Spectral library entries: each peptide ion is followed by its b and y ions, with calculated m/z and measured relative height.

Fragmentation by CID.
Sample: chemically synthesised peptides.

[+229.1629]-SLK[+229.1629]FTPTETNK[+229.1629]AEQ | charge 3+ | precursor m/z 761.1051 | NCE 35
317.202 40 b1
394.276 160 b3++
430.286 40 b2
467.810 300 b4++
518.334 999 b5++
617.384 160 b7++
623.827 40 y9++
674.351 20 y10++
681.905 400 b8++
704.414 120 y4
732.429 100 b9++
747.885 60 y11++
787.544 40 b3
789.451 120 b10++
818.457 120 y5
919.505 200 y6
926.514 120 y12++
934.613 60 b4
968.080 80 b11++
983.057 40 y13++
1003.598 80 b12++
1035.660 120 b5
1048.547 80 y7
1068.119 120 b13++
1149.595 40 y8
1246.648 340 y9
1347.695 40 y10

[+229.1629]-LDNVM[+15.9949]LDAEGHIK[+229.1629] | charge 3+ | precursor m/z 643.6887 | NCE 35
313.713 222 y3++
342.224 222 y4++
376.276 999 y1
442.264 444 y6++
458.281 111 b2
489.360 777 y2
626.419 222 y3
671.393 333 b4
683.440 333 y4
720.853 555 b11++
736.392 111 y11++
777.395 333 b12++
818.428 222 b5
1046.539 222 b7
1303.640 111 b10

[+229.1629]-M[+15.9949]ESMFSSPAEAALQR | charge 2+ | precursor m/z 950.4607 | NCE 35
303.178 40 y2
377.206 120 b1
416.262 100 y3
428.238 20 y8++
471.754 10 y9++
487.299 150 y4
506.248 270 b2
558.336 999 y5
588.804 30 y11++
593.280 130 b3
687.378 170 y6
697.840 40 y13++
724.321 300 b4
758.416 120 y7
762.362 30 y14++
855.468 969 y8
871.389 460 b5
942.500 440 y9
958.421 120 b6
1029.532 749 y10
1045.453 450 b7
1142.506 40 b8
1176.601 669 y11
1213.543 100 b9
1307.641 340 y12
1342.586 380 b10
1394.673 829 y13
1413.623 130 b11
1484.660 130 b12
1523.716 470 y14
1597.744 130 b13
1725.802 230 b14

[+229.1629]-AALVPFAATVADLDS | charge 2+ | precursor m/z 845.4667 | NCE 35
301.207 11 b1
372.244 44 b2
449.188 22 y4
485.328 220 b3
520.225 99 y5
584.397 999 b4
619.293 55 y6
681.450 11 b5
720.341 99 y7
791.378 44 y8
828.518 77 b6
862.415 22 y9
899.555 121 b7
970.592 274 b8
1071.640 132 b9
1106.536 582 y11
1170.708 252 b10
1205.605 88 y12
1241.745 88 b11
1356.772 77 b12

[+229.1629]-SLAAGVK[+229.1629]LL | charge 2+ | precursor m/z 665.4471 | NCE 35
317.202 170 b1
430.286 200 b2
450.808 40 y7++
501.323 490 b3
543.358 999 b7++
572.361 240 b4
599.900 579 b8++
602.444 230 y3
629.382 160 b5
701.512 70 y4
728.450 200 b6
758.534 350 y5
829.571 330 y6
900.608 310 y7
1013.692 150 y8

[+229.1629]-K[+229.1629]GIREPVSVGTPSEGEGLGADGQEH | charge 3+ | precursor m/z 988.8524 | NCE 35
457.321 10 b4++
470.199 150 y4
521.842 30 b5++
570.369 10 b6++
585.226 30 y5
587.428 30 b1
619.903 70 b7++
656.263 20 y6
663.419 40 b8++
691.795 10 y14++
713.285 190 y7
741.464 110 b10++
742.318 20 y15++
757.534 10 b3
770.829 90 y16++
791.988 310 b11++
826.369 40 y8
883.390 120 y9
884.030 120 b13++
913.635 40 b4
948.551 320 b14++
961.940 10 y20++
977.062 50 b15++
1041.583 340 b16++
1042.677 120 b5
1069.454 80 y11
1070.094 210 b17++
1104.512 20 y22++
1126.636 250 b18++
1155.147 120 b19++
1190.665 150 b20++
1198.497 20 y12
1238.798 80 b7
1248.179 999 b21++
1276.690 70 b22++
1285.529 30 y13
1325.831 10 b8
1340.719 200 b23++
1382.582 120 y14
1405.240 519 b24++
1424.899 30 b9
1483.630 10 y15
1540.651 30 y16
1582.968 30 b11
1726.751 10 y18

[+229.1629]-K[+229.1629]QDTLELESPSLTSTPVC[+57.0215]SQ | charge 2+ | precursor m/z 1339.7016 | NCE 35
394.139 40 y3
587.428 140 b1
590.260 569 y5
691.308 110 y6
715.487 60 b2
778.340 40 y7
800.453 20 b10++
830.514 500 b3
843.969 110 b11++
879.388 70 y8
900.511 110 b12++
931.561 80 b4
951.035 120 b13++
992.472 40 y9
994.551 70 b14++
1044.645 270 b5
1079.504 20 y10
1093.601 30 b16++
1143.136 270 b17++
1173.688 490 b6
1176.557 380 y11
1223.151 150 b18++
1263.589 210 y12
1266.667 70 b19++
1286.772 350 b7
1392.631 20 y13
1415.815 999 b8
1502.847 699 b9
1505.715 50 y14
1599.899 20 b10
1634.758 20 y15
1686.931 100 b11
1800.016 240 b12
1848.890 30 y17
1901.063 160 b13
1988.095 70 b14

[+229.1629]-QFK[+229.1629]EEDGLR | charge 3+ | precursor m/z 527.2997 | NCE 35
175.119 50 y1
230.629 30 y4++
345.224 350 y3
358.229 20 b1
431.781 40 b3++
460.251 40 y4
496.302 70 b4++
505.297 30 b2
560.824 120 b5++
589.294 30 y5
611.835 60 y8++
618.337 999 b6++
646.848 200 b7++
703.390 130 b8++
718.337 10 y6